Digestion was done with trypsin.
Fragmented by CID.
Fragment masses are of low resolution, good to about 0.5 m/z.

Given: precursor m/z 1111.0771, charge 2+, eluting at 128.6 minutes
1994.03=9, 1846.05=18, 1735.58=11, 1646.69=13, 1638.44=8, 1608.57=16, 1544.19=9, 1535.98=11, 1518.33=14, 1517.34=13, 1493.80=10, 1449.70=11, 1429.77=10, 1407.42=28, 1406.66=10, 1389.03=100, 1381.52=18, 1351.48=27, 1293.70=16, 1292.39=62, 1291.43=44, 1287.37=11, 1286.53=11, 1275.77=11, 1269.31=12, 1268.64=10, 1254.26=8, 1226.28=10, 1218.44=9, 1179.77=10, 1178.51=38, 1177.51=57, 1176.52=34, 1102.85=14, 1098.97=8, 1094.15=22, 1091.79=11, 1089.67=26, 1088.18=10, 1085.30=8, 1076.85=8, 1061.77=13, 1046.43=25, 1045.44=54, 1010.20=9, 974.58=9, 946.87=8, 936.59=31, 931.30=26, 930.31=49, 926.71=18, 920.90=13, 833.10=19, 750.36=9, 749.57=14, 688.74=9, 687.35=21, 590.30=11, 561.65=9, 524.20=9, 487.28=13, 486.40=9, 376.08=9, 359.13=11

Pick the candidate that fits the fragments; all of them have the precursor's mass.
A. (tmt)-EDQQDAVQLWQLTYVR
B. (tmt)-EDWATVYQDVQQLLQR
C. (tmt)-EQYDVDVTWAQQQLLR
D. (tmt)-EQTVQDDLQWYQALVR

The answer is D. Matched b and y ions: 2 for A, 3 for B, 3 for C and 10 for D.

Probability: 99%
Peak assignments: 749.57: y6+; 1176.52: y9+; 1291.43: y10+; 1406.66: y11+; 359.13: b1+; 487.28: b2+; 687.35: b4+; 930.31: b6+; 1045.44: b7+; 1286.53: b9+; 1268.64: b9-H2O+; 931.30: b6+ isotope; 1046.43: b7+ isotope; 1287.37: b9+ isotope